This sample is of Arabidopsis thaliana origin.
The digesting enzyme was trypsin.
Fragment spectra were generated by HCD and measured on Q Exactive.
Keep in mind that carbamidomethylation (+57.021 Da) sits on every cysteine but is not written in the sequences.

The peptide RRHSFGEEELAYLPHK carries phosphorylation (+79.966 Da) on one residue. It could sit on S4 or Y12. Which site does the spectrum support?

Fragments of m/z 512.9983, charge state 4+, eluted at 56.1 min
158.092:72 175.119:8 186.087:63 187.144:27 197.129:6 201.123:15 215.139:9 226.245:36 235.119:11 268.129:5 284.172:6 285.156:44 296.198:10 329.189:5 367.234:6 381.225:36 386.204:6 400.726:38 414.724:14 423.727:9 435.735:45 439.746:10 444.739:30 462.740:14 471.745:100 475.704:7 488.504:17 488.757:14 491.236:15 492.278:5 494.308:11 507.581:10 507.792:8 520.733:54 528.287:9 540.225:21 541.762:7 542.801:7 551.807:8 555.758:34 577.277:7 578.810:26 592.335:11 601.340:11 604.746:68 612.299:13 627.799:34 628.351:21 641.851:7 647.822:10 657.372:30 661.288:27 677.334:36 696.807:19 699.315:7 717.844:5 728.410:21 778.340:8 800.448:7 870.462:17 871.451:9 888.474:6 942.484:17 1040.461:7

b9++ at 604.746, y5 at 657.372 and b10++ at 661.288: consistent with S4, not with Y12. RRHS[Phospho]FGEEELAYLPHK, modified at S4.

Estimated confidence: confident, 99%
Annotation: y2 at 284.172, y3 at 381.225, y4 at 494.308, y5 at 657.372, y5++ at 329.189, y6 at 728.410, b7++ at 475.704, b8++ at 540.225, b9++ at 604.746, b10++ at 661.288, b11++ at 696.807, b12++ at 778.340, b8-H3PO4++ at 491.236, b9-H3PO4++ at 555.758, b10-H3PO4++ at 612.299, b11-H3PO4++ at 647.822, parent-H3PO4++++ at 488.504, parent-H3PO4++++ 13C at 488.757